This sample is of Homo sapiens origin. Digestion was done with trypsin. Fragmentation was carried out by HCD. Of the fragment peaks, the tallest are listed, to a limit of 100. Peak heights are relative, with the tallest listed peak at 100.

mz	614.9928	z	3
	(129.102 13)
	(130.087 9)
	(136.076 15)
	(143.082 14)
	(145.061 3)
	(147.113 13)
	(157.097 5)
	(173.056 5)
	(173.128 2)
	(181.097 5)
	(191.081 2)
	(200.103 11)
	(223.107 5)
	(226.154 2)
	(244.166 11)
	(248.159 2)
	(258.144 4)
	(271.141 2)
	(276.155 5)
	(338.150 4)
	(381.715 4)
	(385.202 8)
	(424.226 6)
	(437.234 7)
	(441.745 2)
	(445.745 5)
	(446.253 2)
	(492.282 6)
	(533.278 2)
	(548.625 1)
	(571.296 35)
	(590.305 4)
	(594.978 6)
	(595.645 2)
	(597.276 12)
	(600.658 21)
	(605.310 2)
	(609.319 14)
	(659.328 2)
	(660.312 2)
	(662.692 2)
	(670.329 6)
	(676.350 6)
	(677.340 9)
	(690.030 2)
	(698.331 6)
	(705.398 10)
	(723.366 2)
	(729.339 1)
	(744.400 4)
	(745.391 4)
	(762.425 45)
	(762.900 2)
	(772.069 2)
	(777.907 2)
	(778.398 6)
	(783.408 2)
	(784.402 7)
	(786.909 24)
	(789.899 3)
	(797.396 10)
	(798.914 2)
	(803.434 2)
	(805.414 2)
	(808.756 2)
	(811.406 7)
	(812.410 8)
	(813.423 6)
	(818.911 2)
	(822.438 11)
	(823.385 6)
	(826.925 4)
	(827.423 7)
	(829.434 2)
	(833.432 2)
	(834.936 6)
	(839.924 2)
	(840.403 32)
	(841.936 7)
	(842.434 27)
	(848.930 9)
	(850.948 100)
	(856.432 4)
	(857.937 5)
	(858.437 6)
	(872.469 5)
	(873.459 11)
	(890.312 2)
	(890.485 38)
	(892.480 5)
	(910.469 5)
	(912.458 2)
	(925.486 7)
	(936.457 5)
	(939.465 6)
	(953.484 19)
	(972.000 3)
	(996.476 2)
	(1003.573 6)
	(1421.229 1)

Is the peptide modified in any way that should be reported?
Yes; carbamylation on the N-terminus.

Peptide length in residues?
Length: 16 residues.

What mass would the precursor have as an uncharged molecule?
With 1.00728 as the proton mass, (m/z − 1.00728) × 3 = 1841.957 Da.

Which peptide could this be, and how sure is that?
[Carbamyl]-VGAYRSYIQGGRPFTK - 0.99

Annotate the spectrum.
y1 +K: 147.113
y2 +T: 248.159
y4 +PF: 492.282
y6 +GR: 705.398
y7 +G: 762.425
y7++: 381.715
y8 +Q: 890.485
y8++: 445.745
y9 +I: 1003.573
y14++: 822.438
y14+++: 548.625
y15++ +G: 850.948
b1 +[Carbamyl]-V: 143.082
b2 +G: 200.103
b3 +A: 271.141
b5 +YR: 590.305
b6 +S: 677.340
b7 +Y: 840.403
b8 +I: 953.484
b12++: 676.350
b15++ +PFT: 848.930
y1-H2O: 129.102
y1-NH3: 130.087
y8-H2O: 872.469
y8-NH3: 873.459
y8-NH3++: 437.234
y13-H2O++: 777.907
y13-NH3++: 778.398
y14-H2O++: 813.423
y15-H2O++: 841.936
y15-NH3++: 842.434
b6-H2O: 659.328
b6-NH3: 660.312
b8-NH3: 936.457
b14-NH3++: 789.899
b15-H2O++: 839.924
a7: 812.410
a8: 925.486
precursor-NH3+++: 609.319
immonium Y: 136.076